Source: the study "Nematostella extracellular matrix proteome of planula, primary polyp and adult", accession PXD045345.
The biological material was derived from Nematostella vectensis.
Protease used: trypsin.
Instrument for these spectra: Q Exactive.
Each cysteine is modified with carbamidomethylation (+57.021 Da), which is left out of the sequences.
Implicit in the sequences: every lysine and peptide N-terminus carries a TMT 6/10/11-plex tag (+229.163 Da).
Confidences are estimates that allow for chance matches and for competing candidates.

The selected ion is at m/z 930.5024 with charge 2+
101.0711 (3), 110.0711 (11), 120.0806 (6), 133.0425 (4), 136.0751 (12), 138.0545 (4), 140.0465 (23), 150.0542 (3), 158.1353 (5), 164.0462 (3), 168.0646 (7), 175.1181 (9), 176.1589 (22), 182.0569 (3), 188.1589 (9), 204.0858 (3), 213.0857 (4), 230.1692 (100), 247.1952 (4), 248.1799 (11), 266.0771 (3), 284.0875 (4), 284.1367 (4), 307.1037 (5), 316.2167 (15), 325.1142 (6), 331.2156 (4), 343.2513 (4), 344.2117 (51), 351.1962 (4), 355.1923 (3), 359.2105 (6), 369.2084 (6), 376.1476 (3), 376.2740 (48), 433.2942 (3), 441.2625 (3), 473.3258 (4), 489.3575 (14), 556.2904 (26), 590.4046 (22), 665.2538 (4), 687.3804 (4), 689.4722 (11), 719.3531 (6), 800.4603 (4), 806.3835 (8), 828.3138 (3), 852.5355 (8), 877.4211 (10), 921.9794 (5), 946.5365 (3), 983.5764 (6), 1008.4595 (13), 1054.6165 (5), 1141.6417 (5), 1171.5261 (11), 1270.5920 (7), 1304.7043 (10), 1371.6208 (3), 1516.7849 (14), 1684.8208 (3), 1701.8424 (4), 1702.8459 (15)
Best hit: NPDYSAMYVTIK (0.99)
PTMs: only the fixed ones
Matched intensity: 65%
Cleavages seen: 11 of 11
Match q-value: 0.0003
From protein: Mitochondrial enolase superfamily member 1 (NEMVEDRAFT_v1g157829, A7RF96)
Residues: 28-39
Organism: Nematostella vectensis
Observed mass: 1858.990 Da
Stretches of unproven order: none
Identified fragments:
ion	m/z
y1 +K	376.2740
y2 +I	489.3575
y3 +T	590.4046
y4 +V	689.4722
y5 +Y	852.5355
y6 +M	983.5764
y7 +A	1054.6165
y8 +S	1141.6417
y9 +Y	1304.7043
y11 +PD	1516.7849
b1 +N	344.2117
b2 +P	441.2625
b3 +D	556.2904
b4 +Y	719.3531
b5 +S	806.3835
b6 +A	877.4211
b7 +M	1008.4595
b8 +Y	1171.5261
b9 +V	1270.5920
a1	316.2167
precursor-NH3^2	921.9794
int(PD)	213.0857
int(PDY)	376.1476
int(PDYSAM)	665.2538
Y immonium	136.0751
intact tag	230.1692